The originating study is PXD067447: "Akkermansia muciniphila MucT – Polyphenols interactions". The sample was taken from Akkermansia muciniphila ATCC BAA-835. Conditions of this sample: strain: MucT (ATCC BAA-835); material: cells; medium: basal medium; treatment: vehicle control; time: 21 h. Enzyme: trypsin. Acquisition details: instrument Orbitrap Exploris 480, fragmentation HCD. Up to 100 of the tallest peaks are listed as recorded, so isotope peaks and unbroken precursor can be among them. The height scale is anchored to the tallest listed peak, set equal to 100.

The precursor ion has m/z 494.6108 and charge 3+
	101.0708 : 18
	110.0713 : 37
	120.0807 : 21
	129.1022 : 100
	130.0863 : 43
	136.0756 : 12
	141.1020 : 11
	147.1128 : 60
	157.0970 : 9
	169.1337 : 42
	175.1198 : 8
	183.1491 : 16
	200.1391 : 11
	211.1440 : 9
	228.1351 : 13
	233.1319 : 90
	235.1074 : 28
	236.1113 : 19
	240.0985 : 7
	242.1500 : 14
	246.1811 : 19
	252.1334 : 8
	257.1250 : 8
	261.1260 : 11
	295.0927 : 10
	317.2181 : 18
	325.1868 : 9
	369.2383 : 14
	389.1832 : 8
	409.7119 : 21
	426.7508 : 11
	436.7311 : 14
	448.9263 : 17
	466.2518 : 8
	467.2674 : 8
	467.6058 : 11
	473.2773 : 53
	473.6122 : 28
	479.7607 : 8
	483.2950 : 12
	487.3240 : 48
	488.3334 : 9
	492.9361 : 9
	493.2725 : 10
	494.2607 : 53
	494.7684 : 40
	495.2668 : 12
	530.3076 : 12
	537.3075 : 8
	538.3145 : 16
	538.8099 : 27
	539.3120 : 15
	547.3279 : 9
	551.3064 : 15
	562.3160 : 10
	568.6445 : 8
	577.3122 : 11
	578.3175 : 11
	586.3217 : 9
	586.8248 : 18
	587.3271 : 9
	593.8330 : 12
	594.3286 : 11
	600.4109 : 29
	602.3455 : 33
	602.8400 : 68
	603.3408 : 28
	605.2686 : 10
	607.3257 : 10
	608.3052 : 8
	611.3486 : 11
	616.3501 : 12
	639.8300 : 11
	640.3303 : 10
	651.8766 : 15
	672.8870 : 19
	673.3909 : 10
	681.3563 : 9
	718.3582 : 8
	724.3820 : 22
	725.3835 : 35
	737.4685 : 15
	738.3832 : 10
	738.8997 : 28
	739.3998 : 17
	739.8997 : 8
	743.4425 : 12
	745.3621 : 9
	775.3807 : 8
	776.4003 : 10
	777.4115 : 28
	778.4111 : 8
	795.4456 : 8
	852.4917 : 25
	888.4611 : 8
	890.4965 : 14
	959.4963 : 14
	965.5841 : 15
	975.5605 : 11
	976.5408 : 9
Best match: M[Oxidation]IQQIDHIGIAVK
Assignment confidence: very strong, 99%
Molecular formula: C65H112N18O19S | Monoisotopic mass: 1480.8072 Da | Error: +2.3 ppm | Intensity explained: 49% | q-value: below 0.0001 | From protein: Methylmalonyl-CoA epimerase (Amuc_0200, B2UM95) | Position in protein: 1-13 | Taxon: Akkermansia muciniphila | Precursor neutral mass: 1480.811 Da | Order taken from the database: M1-I2, G9-I10
Peaks accounted for: 101.0708 is imm. Q | 110.0713 is imm. H | 129.1022 is y(1)-H2O | 130.0863 is y(1)-NH3 | 147.1128 is y(1) | 233.1319 is a(2) | 242.1500 is internal-GIA | 246.1811 is y(2) | 261.1260 is b(2) | 317.2181 is y(3) | 325.1868 is b(3)-CH4SO | 369.2383 is y(7)²⁺ | 389.1832 is b(3) | 426.7508 is y(8)²⁺ | 473.2773 is p-CH4SO³⁺ | 473.6122 is p-CH4SO³⁺ isotope | 483.2950 is y(9)²⁺ | 487.3240 is y(5) | 538.3145 is y(10)-H2O²⁺ | 538.8099 is y(10)-NH3²⁺ | 539.3120 is y(10)-NH3²⁺ isotope | 547.3279 is y(10)²⁺ | 600.4109 is y(6) | 602.3455 is y(11)-H2O²⁺ | 602.8400 is y(11)-NH3²⁺ | 603.3408 is y(11)-NH3²⁺ isotope | 611.3486 is y(11)²⁺ | 681.3563 is b(6)-CH4SO | 737.4685 is y(7) | 745.3621 is b(6) | 852.4917 is y(8) | 965.5841 is y(9)